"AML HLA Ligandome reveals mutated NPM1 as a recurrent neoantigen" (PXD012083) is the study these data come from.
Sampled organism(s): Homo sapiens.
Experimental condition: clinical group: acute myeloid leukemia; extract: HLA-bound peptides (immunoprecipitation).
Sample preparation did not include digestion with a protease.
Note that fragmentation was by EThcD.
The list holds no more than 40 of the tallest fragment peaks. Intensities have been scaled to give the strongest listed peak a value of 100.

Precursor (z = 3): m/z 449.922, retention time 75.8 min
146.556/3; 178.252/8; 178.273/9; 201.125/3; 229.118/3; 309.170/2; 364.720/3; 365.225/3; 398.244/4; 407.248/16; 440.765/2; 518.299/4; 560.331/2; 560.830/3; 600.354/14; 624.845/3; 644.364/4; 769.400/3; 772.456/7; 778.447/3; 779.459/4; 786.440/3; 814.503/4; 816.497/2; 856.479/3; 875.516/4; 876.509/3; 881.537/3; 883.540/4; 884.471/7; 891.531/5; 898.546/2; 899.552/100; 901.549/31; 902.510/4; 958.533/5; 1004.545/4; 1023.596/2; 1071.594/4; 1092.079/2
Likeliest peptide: VEVEIGKEGLKF
Posterior probability: 99%
Could also be: none close
Formula: C62H102N14O19 | Explained intensity: 25% | Protein: Metal transporter CNNM3 (CNNM3, Q8NE01) | Residues: 566-577 | Species: Homo sapiens | Precursor neutral mass: 1346.744 Da | Order not fixed by the main ion series: none
Ions assigned:
y7+ 778.447
y8+ 891.531
y10++ 560.331
y11++ 624.845
z8+ 875.516
z9+ 1004.545
b2+ 229.118
b8+ 884.471
c6+ 644.364
c7+ 772.456
c9+ 958.533
c10+ 1071.594
c11++ 600.354
a2+ 201.125
a8+ 856.479
y10++ 13C 560.830